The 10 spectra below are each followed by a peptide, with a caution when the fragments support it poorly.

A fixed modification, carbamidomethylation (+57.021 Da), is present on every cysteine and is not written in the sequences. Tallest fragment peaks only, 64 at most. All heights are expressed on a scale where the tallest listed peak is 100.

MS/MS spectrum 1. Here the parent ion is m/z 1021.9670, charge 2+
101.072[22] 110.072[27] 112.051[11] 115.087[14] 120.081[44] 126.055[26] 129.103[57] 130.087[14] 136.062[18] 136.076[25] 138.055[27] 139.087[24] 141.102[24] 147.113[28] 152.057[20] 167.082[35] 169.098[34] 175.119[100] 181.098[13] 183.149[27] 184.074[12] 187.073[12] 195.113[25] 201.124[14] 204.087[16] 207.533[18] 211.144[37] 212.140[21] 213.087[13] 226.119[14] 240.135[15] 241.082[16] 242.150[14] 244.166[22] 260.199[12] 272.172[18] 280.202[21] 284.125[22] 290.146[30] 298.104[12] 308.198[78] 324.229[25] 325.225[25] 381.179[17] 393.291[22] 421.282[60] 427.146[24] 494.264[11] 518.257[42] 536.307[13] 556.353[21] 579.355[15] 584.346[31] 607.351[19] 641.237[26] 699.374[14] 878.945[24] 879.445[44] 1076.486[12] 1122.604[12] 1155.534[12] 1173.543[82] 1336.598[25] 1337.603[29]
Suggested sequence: DAPPLLYPSSSLS[Phospho]DVEDR via the M+2 peak
Assignment confidence: 0.40
Also possible: DAPPLLYPSSS[Phospho]LSDVEDR via the M+2 peak [0.30]; DAPPLLYPS[Phospho]SSLSDVEDR via the M+2 peak [0.15]; DAPPLLYPSS[Phospho]SLSDVEDR via the M+2 peak [0.15]
Neutral mass: 2041.919 Da (M+2 peak)
Peak annotations (first sequence):
136.076: immonium Y
175.119: y1
187.073: b2
284.125: b3
290.146: y2
308.198: internal PPL
324.229: internal PLL
381.179: b4
421.282: internal PPLL
494.264: b5
518.257: y4
579.355: a6
584.346: internal PPLLY
607.351: b6
878.945: y16-H3PO4 2+
879.445: y16-H3PO4 2+ 13C
1076.486: y10-H3PO4
1173.543: y11-H3PO4
1336.598: y12-H3PO4
1337.603: y12-H3PO4 13C

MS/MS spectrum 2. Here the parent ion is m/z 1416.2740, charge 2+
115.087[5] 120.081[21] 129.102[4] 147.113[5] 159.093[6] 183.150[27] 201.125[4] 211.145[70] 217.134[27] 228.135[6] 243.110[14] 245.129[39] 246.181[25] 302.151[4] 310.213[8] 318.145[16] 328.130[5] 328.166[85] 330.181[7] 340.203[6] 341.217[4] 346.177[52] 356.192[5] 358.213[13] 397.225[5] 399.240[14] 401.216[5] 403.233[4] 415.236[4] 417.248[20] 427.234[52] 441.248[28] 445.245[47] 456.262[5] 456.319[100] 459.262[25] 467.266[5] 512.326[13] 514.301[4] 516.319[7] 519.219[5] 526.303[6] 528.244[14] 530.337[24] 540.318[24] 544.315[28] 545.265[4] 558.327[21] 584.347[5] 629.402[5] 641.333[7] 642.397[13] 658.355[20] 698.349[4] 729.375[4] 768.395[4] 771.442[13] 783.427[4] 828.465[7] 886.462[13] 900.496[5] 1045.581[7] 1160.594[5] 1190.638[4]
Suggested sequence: LPFTVVNGAPGYINLLDAFNAWPLVK via the M+2 peak
Assignment confidence: 0.80
Also possible: LPFTVVNGAPGYIN[Deamidated]LLDAFNAWPLVK via the M+1 peak [0.05]
Neutral mass: 2830.533 Da (M+2 peak)
Peak annotations (first sequence):
120.081: immonium F
129.102: y1-H2O
147.113: y1
159.093: immonium W
183.150: a2
211.145: b2
243.110: internal NGA
246.181: y2
310.213: internal PLV
318.145: internal PGY
328.166: internal PFT-H2O
340.203: b3-H2O
341.217: internal INL
346.177: internal PFT
358.213: b3
397.225: internal WPL
441.248: b4-H2O
445.245: internal PFTV
456.319: y4
459.262: b4
530.337: a5
540.318: b5-H2O
544.315: internal PFTVV
558.327: b5
642.397: y5
658.355: internal PFTVVN
771.442: b7
828.465: b8
1045.581: y9
1160.594: y10

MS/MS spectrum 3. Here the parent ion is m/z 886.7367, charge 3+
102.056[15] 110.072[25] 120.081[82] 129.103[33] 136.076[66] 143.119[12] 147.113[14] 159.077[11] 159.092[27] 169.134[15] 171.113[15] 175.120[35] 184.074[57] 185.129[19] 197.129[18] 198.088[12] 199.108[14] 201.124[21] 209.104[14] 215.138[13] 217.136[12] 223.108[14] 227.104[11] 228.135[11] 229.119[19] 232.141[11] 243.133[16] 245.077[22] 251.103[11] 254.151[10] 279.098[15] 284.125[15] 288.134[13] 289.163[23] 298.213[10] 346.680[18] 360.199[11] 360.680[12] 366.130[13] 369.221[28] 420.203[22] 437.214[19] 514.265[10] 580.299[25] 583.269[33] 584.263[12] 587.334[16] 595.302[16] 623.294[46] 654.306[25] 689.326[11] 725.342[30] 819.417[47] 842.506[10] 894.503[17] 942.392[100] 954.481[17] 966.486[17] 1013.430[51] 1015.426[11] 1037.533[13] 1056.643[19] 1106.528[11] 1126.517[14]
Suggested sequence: HALDWPVFASYDELAGCAAYMGGR via the M+1 peak
Assignment confidence: 0.99
Also possible: none in contention
Neutral mass: 2657.188 Da (M+1 peak)
Peak annotations:
102.056: immonium E
110.072: immonium H
120.081: immonium F
136.076: immonium Y
159.077: internal AS
159.092: immonium W
169.134: internal PV-CO
175.120: y1
185.129: internal AL
197.129: internal PV
201.124: internal LD-CO
209.104: b2
215.138: internal EL-CO
223.108: internal SY-CO
229.119: internal LD
232.141: y2
243.133: internal EL
245.077: internal DE
251.103: internal SY
279.098: internal YD
289.163: y3
360.680: b6 2+
366.130: internal SYD
420.203: y4
437.214: b4
583.269: y5
595.302: a5
623.294: b5
654.306: y6
725.342: y7
819.417: b7
942.392: y9
966.486: b8
1013.430: y10
1037.533: b9
1126.517: y11

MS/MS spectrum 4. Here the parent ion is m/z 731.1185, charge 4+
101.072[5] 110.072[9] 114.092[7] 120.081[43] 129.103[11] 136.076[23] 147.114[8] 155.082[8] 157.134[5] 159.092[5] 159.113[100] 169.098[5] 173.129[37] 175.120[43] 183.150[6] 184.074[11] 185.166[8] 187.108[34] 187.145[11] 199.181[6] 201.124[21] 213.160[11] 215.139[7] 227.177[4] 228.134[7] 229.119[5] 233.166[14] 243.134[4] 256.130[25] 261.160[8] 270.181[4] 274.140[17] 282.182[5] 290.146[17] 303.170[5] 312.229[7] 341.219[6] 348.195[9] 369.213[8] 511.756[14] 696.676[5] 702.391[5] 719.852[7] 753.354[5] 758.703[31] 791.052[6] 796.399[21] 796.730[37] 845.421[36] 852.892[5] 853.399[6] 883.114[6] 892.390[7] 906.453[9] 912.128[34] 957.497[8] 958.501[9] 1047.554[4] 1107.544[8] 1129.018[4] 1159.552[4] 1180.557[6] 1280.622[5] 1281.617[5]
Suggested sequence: SVSLFLGENIRHELSSELGYNREDR via the M+1 peak
Assignment confidence: 0.80
Also possible: SVSLFLGEN[Deamidated]IRHELSSELGYNREDR [0.10]
Neutral mass: 2920.445 Da (M+1 peak)
Peak annotations (first sequence):
110.072: immonium H
120.081: immonium F
136.076: immonium Y
159.113: a2
169.098: b2-H2O
173.129: internal SL-CO
175.120: y1
187.108: b2
201.124: internal SL
215.139: internal EL-CO
228.134: internal NI
233.166: internal LF-CO
243.134: internal EL
256.130: b3-H2O
261.160: internal LF
274.140: b3
290.146: y2
348.195: internal SLF
369.213: b4-H2O
511.756: y8 2+
696.676: y17 3+
719.852: y12 2+
758.703: y19 3+
796.399: y20 3+
796.730: y20 3+ 13C
845.421: y21 3+
852.892: y14 2+
853.399: y14 2+ 13C
883.114: y22 3+
892.390: y7-NH3
912.128: y23 3+

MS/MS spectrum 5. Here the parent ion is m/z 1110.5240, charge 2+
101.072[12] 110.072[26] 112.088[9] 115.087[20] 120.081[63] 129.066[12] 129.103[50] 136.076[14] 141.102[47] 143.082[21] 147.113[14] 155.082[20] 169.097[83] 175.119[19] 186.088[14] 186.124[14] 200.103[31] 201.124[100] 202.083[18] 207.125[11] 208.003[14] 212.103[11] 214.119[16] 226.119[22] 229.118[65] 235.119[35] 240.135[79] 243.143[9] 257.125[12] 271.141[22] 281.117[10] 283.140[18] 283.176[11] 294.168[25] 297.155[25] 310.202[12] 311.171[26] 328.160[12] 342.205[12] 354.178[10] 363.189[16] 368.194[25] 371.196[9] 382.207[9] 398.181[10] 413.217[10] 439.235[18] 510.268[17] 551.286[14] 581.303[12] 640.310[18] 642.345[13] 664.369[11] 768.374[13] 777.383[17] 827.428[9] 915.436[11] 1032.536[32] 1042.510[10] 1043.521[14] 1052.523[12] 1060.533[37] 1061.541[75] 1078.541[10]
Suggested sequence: RHS[Phospho]NVSNPSVPHYLEQFK via the M+1 peak
Assignment confidence: 0.55
Also possible: RHSNVS[Phospho]NPSVPHYLEQFK via the M+1 peak [0.25]; RHSNVSNPS[Phospho]VPHYLEQFK via the M+1 peak [0.05]
Neutral mass: 2219.033 Da (M+1 peak)
Peak annotations (first sequence):
101.072: immonium Q
110.072: immonium H
112.088: immonium R-NH3
120.081: immonium F
129.103: y1-H2O
136.076: immonium Y
147.113: y1
294.168: b2
363.189: b3-H3PO4
371.196: internal LEQ
398.181: internal PHY
551.286: y4
640.310: internal PHYLE
664.369: y5
768.374: internal PHYLEQ
777.383: b7-H3PO4
827.428: y6
1043.521: y8-H2O
1060.533: b10-H3PO4
1061.541: y8

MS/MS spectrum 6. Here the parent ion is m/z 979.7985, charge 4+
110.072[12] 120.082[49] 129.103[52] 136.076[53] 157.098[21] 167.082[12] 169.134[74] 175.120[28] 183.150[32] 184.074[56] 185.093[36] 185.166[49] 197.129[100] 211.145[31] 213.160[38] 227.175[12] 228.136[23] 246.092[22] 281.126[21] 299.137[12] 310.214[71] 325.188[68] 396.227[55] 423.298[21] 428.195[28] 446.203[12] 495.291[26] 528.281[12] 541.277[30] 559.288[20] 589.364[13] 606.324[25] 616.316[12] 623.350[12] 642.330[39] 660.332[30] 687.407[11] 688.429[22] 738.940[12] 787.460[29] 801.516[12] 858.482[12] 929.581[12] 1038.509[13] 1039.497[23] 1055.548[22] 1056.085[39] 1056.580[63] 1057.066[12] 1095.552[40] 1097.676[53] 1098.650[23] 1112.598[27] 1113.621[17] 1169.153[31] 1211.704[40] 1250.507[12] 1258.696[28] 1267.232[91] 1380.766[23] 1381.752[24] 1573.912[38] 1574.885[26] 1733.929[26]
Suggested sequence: GGPSFLTPLNAVGAVPVILTYICPHKNPAQLVLTSLR via the M+2 peak
Assignment confidence: 0.99
Also possible: none in contention
Neutral mass: 3915.165 Da (M+2 peak)
Peak annotations:
110.072: immonium H
120.082: immonium F
129.103: internal VG-CO
136.076: immonium Y
157.098: internal VG
167.082: internal PS-H2O
169.134: internal VP-CO
175.120: y1
183.150: internal PL-CO
185.093: internal PS
185.166: internal VI-CO
197.129: internal VP
211.145: internal PL
213.160: internal VI
227.175: internal IL
281.126: b4-H2O
299.137: b4
310.214: internal PVI
325.188: internal PLN
423.298: internal PVIL
428.195: b5-H2O
446.203: b5
495.291: internal PLNAV
541.277: b6-H2O
559.288: b6
589.364: y5
642.330: b7-H2O
660.332: b7
687.407: internal PVILTY
688.429: y6
738.940: y13 2+
787.460: y14 2+
801.516: y7
858.482: y15-H2O 2+
929.581: y8
1038.509: b11-NH3
1055.548: b11
1056.085: y18 2+
1056.580: y18 2+ 13C
1097.676: y10
1112.598: y19 2+
1169.153: y20 2+
1211.704: y11
1258.696: y22-NH3 2+
1267.232: y22 2+
1380.766: y25 2+
1381.752: b15
1573.912: y14
1733.929: y15

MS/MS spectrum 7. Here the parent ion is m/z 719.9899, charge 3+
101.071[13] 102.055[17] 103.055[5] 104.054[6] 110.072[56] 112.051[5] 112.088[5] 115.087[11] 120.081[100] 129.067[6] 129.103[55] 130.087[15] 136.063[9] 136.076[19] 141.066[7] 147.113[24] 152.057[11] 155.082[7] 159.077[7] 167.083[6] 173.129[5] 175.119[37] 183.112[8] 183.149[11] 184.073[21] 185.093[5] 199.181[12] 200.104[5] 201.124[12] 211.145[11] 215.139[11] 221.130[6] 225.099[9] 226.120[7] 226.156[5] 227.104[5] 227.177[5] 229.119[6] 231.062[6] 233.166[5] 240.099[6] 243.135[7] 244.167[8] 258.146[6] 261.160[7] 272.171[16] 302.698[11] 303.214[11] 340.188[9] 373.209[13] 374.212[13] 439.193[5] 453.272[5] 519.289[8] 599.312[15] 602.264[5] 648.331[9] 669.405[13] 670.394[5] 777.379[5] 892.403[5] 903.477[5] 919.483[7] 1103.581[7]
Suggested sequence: KFNY[Phospho]GPIHLDDSDDEAIK via the M+1 peak
Assignment confidence: 0.40
Also possible: KFNYGPIHLDDS[Phospho]DDEAIK via the M+1 peak [0.05]
Neutral mass: 2156.948 Da (M+1 peak)
Peak annotations (first sequence):
102.055: immonium E
110.072: immonium H
120.081: immonium F
129.103: y1-H2O
130.087: y1-NH3
136.076: immonium Y
147.113: y1
892.403: y8

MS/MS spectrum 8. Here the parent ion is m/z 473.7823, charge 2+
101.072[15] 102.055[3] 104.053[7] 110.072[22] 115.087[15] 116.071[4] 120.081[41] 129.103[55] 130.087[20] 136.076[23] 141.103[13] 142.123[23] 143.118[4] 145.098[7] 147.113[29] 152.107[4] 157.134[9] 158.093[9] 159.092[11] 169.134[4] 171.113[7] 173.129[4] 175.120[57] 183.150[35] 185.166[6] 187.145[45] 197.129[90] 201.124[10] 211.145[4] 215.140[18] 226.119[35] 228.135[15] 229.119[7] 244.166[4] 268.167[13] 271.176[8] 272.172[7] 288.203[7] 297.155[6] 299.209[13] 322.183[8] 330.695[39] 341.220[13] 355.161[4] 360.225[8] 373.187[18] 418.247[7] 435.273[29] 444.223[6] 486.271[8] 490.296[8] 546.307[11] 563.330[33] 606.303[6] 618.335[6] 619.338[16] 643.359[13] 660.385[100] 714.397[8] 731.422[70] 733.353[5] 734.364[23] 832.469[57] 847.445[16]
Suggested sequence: ITAPQFLR via the M+1 peak
Assignment confidence: 0.99
Also possible: none in contention
Neutral mass: 945.550 Da (M+1 peak)
Peak annotations:
101.072: immonium Q
120.081: immonium F
158.093: y1-NH3
175.120: y1
187.145: a2
197.129: b2-H2O
215.140: b2
226.119: internal PQ
268.167: b3-H2O
271.176: y2-NH3
288.203: y2
297.155: internal APQ
322.183: y5-NH3 2+
330.695: y5 2+
373.187: internal PQF
418.247: y3-NH3
435.273: y3
444.223: internal APQF
486.271: internal PQFL
546.307: y4-NH3
563.330: y4
643.359: y5-NH3
660.385: y5
714.397: y6-NH3
731.422: y6
832.469: y7

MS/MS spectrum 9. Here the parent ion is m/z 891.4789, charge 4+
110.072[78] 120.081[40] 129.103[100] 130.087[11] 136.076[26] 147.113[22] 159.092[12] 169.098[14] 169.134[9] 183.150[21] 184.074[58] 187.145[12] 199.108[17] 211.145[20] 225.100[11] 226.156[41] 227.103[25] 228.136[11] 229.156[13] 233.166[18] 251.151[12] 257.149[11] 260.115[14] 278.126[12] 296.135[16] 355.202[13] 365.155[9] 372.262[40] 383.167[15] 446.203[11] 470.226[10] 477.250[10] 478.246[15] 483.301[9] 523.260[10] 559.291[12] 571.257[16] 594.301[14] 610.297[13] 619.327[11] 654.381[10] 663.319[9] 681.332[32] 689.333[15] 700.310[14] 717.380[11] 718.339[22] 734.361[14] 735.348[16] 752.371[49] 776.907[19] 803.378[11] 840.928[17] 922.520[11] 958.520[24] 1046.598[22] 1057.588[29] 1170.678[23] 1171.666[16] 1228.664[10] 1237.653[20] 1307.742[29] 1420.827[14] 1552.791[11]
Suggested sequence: ASHSLNAAPEKDFTPAYNLLIHLVLQSEEPKK via the M+2 peak
Assignment confidence: 0.85
Also possible: none in contention
Neutral mass: 3561.886 Da (M+2 peak)
Peak annotations:
110.072: immonium H
120.081: immonium F
129.103: y1-H2O
130.087: y1-NH3
136.076: immonium Y
147.113: y1
169.098: internal AP
199.108: internal TP
225.100: internal SH
226.156: internal PK
227.103: internal PE
228.136: internal LN
251.151: y4 2+
278.126: b3-H2O
296.135: b3
365.155: b4-H2O
372.262: y3
383.167: b4
446.203: internal PAYN
470.226: internal PEKD
478.246: b5-H2O
483.301: y4-H2O
559.291: internal PAYNL
610.297: b6
654.381: y11 2+
663.319: b7-H2O
681.332: b7
717.380: y6
718.339: internal PEKDFT
734.361: b8-H2O
735.348: b14 2+
752.371: b8
958.520: y8
1046.598: y18 2+
1057.588: y9
1170.678: y10
1307.742: y11
1420.827: y12

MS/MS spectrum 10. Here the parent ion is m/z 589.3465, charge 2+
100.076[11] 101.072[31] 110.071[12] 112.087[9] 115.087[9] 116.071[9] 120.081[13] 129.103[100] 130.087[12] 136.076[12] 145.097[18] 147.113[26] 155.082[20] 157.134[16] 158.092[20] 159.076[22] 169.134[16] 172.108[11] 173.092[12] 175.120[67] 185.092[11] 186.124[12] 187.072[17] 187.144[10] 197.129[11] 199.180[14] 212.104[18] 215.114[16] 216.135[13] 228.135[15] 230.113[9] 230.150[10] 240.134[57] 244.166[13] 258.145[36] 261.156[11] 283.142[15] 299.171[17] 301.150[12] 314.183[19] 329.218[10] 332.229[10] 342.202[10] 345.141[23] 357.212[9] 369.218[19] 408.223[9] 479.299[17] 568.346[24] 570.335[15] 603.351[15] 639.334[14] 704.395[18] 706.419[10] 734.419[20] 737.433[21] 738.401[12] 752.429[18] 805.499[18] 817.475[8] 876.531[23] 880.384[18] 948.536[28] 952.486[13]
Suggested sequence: ATQAVQVFGKK via the M+1 peak
Assignment confidence: 0.99
Also possible: none in contention
Neutral mass: 1176.678 Da (M+1 peak)
Peak annotations:
101.072: immonium Q
120.081: immonium F
129.103: y1-H2O
130.087: y1-NH3
145.097: a2
147.113: y1
155.082: b2-H2O
173.092: b2
283.142: b3-H2O
301.150: b3
332.229: y3
479.299: y4
706.419: y6
805.499: y7
876.531: y8

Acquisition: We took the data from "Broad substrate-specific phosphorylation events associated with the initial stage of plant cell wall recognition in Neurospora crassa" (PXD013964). The analysed material came from Neurospora crassa. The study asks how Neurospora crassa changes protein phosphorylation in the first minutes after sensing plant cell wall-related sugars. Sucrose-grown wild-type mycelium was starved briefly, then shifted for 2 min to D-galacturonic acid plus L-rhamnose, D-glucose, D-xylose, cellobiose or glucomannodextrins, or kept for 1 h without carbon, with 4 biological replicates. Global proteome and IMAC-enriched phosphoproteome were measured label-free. Digestion enzyme: trypsin. MS instrument: Q Exactive.